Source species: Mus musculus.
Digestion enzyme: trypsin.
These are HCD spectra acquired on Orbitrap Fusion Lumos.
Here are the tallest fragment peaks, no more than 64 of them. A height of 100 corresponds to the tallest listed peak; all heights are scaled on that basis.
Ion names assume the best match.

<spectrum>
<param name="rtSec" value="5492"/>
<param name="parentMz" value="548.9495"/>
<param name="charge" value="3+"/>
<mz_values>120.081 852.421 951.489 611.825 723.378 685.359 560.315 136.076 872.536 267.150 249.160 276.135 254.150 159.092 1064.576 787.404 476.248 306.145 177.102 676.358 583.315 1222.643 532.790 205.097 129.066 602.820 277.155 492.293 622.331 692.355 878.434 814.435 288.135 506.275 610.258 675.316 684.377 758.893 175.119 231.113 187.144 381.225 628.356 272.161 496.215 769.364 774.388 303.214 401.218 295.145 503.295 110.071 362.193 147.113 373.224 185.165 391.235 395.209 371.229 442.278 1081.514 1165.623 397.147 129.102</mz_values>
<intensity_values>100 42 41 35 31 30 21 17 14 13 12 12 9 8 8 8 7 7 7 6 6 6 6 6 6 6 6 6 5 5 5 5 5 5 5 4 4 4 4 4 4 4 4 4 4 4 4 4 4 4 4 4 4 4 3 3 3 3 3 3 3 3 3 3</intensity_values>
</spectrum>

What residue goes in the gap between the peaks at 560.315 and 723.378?
Taking the difference yields 163.063, in agreement with tyrosine (Y), residue mass 163.063.

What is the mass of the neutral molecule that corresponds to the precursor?
The expression (m/z − 1.00728) × 3 evaluates to 1643.827 Da.

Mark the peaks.
120.081: F immonium; 852.421: y7; 951.489: y8; 611.825: y11++; 723.378: y6; 685.359: y12++; 560.315: y5; 136.076: Y immonium; 267.150: int. FF-CO; 276.135: b3; 254.150: int. GTI-H2O; 1064.576: y9; 787.404: y14++; 476.248: y8++; 306.145: int. FGT; 177.102: int. GF-CO; 583.315: y10++; 1222.643: y11; 532.790: y9++; 205.097: int. GF; 129.066: b2; 602.820: y11-H2O++; 288.135: int. FGT-H2O; 758.893: y13++; 272.161: int. GTI; 303.214: y2; 295.145: int. FF; 503.295: y4; 362.193: y6++; 147.113: y1; 371.229: int. GTIV; 1165.623: y10; 129.102: y1-H2O

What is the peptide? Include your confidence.
AGFFGTIVEYGAERK (99%)

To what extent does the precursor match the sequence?
The m/z should be 548.9509 in theory, so the error is -2.5 ppm.

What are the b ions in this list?
b2 and b3.

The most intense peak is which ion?
That's F immonium at m/z 120.081, in other words the immonium ion of phenylalanine.